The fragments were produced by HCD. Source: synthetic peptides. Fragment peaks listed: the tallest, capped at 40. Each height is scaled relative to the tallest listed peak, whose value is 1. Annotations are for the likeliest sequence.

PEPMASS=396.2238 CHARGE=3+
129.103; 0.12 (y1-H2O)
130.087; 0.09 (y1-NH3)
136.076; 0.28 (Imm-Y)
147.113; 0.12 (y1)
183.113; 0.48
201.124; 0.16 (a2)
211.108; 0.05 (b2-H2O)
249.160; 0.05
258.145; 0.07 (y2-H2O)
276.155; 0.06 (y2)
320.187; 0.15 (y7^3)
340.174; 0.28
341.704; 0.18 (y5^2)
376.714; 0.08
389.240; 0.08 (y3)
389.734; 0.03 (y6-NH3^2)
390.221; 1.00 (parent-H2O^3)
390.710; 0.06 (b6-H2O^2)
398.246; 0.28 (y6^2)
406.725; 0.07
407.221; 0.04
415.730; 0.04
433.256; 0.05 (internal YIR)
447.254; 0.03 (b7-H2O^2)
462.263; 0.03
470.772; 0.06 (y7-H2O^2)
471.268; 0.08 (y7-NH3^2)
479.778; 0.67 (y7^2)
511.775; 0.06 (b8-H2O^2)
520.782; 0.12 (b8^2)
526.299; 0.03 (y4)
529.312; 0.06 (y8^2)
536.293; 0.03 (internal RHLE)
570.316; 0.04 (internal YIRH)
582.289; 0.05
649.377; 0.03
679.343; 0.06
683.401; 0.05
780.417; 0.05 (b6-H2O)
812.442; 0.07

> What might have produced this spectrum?
#1 EVYIRHLEK 99%